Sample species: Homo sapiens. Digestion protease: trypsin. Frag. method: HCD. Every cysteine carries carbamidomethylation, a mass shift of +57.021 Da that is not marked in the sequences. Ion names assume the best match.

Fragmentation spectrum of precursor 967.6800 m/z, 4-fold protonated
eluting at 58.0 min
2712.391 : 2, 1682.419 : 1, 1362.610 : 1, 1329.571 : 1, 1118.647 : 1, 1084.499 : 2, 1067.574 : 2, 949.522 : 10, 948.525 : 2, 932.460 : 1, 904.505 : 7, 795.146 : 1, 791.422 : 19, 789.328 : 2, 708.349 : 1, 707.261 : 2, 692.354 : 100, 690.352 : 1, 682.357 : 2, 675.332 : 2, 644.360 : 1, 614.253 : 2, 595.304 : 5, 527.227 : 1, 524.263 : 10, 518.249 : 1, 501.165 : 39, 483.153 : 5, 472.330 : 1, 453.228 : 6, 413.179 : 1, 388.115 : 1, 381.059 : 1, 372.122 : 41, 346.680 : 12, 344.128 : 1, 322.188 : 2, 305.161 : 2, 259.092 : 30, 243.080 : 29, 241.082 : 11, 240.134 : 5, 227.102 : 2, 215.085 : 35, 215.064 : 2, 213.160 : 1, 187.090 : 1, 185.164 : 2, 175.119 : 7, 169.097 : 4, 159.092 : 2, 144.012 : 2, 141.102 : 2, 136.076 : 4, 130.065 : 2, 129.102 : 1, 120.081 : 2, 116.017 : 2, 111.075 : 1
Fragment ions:
175.12  y1 +R
322.19  y2 +F
453.23  y3 +M
524.26  y4 +A
595.30  y5 +A
692.35  y6 +P
346.68  y6²⁺
791.42  y7 +V
904.51  y8 +L
1067.57  y9 +Y
305.16  y2-NH3
675.33  y6-NH3
141.10  int PA-CO
169.10  int PA
185.16  int LV-CO
213.16  int LV
227.10  int PE
240.13  int PAA
241.08  int EE-H2O
259.09  int EE
413.18  int PEW
527.23  int PEWN
120.08  immonium F
136.08  immonium Y
159.09  immonium W
Sequence: CVEELPEWNFDGSSTLQSEGSNSDMYLVPAAMFR at M+1
Est. probability: 85%
Not ruled out: anything else, 15%
Formula: C167H248N42O58S3
Monoisotopic mass: 3865.6910 Da
Backbone bonds with an ion: 9 of 33
Residues whose order the peaks leave open: C1-M25